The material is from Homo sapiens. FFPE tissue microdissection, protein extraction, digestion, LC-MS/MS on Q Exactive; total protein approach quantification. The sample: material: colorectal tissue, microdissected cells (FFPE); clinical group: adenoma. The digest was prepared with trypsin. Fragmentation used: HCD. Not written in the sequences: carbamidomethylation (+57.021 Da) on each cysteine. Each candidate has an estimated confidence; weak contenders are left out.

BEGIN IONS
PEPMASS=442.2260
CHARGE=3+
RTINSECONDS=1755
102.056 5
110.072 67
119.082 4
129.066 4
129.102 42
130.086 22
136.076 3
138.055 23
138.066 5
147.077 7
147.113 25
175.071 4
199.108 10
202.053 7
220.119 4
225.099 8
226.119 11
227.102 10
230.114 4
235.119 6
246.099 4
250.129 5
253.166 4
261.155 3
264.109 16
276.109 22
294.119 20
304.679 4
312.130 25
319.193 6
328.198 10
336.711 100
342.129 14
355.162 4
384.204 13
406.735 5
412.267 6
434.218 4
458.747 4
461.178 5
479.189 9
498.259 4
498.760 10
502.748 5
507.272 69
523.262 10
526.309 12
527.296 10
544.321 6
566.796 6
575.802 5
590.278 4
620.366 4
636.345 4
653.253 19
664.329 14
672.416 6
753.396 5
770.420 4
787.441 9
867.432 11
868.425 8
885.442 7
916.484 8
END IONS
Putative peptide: SSHPEDLRAANK (confidence 0.99)
Calculated monoisotopic mass: 1323.6531 Da
Bonds covered: 7 of 11
Protein's organism: Homo sapiens
Annotation: 147.113 (y1); 261.155 (y2); 672.416 (y6); 336.711 (y6(2+)); 787.441 (y7); 916.484 (y8); 458.747 (y8(2+)); 507.272 (y9(2+)); 575.802 (y10(2+)); 384.204 (y10(3+)); 175.071 (b2); 312.130 (b3); 653.253 (b6); 129.102 (y1-H2O); 130.086 (y1-NH3); 328.198 (y6-NH3(2+)); 770.420 (y7-NH3); 498.760 (y9-NH3(2+)); 566.796 (y10-H2O(2+)); 294.119 (b3-H2O); 147.077 (a2); 199.108 (internal PE-CO); 225.099 (internal SH); 227.102 (internal PE); 235.119 (internal HP); 342.129 (internal PED); 412.267 (internal LRAA); 479.189 (internal HPED); 102.056 (immonium E); 110.072 (immonium H)